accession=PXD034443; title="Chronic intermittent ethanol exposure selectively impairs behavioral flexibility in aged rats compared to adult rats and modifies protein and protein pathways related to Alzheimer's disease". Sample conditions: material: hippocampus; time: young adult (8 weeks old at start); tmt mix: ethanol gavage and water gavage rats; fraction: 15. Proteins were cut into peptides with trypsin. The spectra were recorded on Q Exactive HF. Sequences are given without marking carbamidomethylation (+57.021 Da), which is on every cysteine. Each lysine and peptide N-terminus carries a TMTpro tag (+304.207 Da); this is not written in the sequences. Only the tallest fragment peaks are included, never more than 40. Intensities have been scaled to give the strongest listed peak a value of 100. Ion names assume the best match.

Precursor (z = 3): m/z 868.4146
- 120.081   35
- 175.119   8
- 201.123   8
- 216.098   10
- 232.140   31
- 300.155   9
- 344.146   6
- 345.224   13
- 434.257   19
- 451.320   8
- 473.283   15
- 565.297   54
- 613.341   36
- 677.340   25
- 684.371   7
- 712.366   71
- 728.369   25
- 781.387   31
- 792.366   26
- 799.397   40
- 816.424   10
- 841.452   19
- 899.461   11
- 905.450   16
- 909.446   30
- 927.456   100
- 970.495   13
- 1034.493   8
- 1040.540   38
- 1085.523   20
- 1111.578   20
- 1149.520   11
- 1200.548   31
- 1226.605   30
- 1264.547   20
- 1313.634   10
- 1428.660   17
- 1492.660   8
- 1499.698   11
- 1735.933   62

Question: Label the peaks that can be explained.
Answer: b5+ = 927.46, b3+ = 712.37, b2+ = 565.30, b4+ = 799.40, b6+ = 1040.54, y7-CH4SO+ = 613.34, imm(F) = 120.08, b4-H2O+ = 781.39, y2+ = 232.14, y12-CH4SO+ = 1200.55, b8+ = 1226.61, b5-H2O+ = 909.45, y8+ = 792.37, y7+ = 677.34, y8-CH4SO+ = 728.37, y12+ = 1264.55, b7+ = 1111.58, y11-CH4SO+ = 1085.52, b1+ = 434.26, y9-CH4SO+ = 841.45, y14-CH4SO+ = 1428.66, y9+ = 905.45, y5+ = 473.28, y10-CH4SO+ = 970.50, y3+ = 345.22, y11+ = 1149.52, a5+ = 899.46, y15-CH4SO+ = 1499.70, int. SQ = 216.10, y13-CH4SO+ = 1313.63, int. LAD = 300.16, y10+ = 1034.49, y1+ = 175.12, y14+ = 1492.66, a3+ = 684.37, int. DLD = 344.15

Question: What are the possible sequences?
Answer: EMFSQLADLDDELDGM(ox)GAIGR
Confidence: firm
Other possibilities: -

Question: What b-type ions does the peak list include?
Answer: b1, b2, b3, b4, b5, b6, b7 and b8.

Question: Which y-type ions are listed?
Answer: y1, y2, y3, y5, y7, y8, y9, y10, y11, y12 and y14.

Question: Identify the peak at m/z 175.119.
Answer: Peak m/z 175.119 -> y1+: the last residue (R), charge 1+.